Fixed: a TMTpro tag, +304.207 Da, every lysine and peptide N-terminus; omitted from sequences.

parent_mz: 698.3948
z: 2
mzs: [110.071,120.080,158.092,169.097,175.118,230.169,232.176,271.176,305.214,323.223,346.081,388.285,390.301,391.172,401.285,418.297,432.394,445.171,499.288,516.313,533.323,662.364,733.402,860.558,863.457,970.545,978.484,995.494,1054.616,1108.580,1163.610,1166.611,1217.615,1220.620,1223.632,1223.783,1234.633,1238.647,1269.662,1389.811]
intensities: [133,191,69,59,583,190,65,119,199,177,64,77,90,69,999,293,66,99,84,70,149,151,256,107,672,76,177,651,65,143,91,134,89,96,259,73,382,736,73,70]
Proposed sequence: IN[+0.9840]EAFDLLR
Probability: 99%
Molecular formula: C57[13C]7H103N13[15N]2O19
Error: +1.5 ppm
Explained intensity: 60%
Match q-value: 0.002
Protein's organism: Mus musculus
Neutral mass: 1394.775 Da
Residues the ladder does not order: none
What each peak is:
175.118 → y_1
401.285 → y_3
516.313 → y_4
863.457 → y_7
978.484 → y_8
418.297 → b_1
533.323 → b_2
662.364 → b_3
733.402 → b_4
995.494 → b_6
1108.580 → b_7
158.092 → y_1-NH3
271.176 → y_2-NH3
499.288 → y_4-NH3
390.301 → a_1
120.080 → imm F
305.214 → intact tag

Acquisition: Sample species: Mus musculus. Recorded for this sample: strain: C57BL/6J; genotype: wild type; mixed in run: ages 6, 15, 24 and 30 months. Cleaved with trypsin. These spectra were measured on Orbitrap Fusion Lumos.